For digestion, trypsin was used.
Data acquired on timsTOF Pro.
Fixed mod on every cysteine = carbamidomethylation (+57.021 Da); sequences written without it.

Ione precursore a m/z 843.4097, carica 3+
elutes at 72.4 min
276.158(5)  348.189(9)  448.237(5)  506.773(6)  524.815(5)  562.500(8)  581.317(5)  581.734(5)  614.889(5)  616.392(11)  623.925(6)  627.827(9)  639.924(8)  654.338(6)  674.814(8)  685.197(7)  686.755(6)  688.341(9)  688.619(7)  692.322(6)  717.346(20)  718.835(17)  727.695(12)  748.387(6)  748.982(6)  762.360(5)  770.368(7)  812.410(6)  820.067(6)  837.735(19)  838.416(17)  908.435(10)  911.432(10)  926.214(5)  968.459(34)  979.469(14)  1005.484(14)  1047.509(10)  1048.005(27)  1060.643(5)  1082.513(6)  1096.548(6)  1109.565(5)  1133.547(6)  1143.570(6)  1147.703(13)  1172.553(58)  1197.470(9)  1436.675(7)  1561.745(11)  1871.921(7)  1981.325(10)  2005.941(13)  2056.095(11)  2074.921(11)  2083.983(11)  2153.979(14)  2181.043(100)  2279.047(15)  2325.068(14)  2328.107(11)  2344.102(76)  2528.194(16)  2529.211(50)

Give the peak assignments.
y2 276.158; b3 348.189; y4 448.237; y13^2+ 717.346; b13^2+ 718.835; y7-NH3 762.360; parent-NH3^3+ 837.735; y8 908.435; y17^2+ 968.459; y9 979.469; b18^2+ 1005.484; y19^2+ 1047.509; b20-H2O^2+ 1082.513; y21^2+ 1172.553; b13 1436.675; y20 2181.043; y21 2344.102

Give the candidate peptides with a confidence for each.
ALYSSANM[+15.9949]LKPDEIAEM[+15.9949]IATAEK - confident, 99%

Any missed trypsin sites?
No missed cleavages.